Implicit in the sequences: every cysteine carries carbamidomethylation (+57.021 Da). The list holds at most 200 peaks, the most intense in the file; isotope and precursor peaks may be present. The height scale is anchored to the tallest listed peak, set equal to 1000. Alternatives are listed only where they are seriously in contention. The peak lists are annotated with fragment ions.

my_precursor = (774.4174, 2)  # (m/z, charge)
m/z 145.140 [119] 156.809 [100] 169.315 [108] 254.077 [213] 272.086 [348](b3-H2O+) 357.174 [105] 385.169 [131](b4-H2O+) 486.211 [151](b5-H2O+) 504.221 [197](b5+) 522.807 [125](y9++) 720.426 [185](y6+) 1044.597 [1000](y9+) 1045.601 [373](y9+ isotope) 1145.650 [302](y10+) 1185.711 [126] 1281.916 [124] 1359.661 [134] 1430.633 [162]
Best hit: DSSLTPQVFEALLK (weak, 60%)
Observed mass: 1546.820 Da

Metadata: The origin of the sample is Caenorhabditis elegans. Sample details: material: embryos; treatment: heat stress (26 °C); extract: GFP-Trap immunoprecipitation. Enzyme: trypsin. Acquired on Orbitrap Exploris 480 with HCD.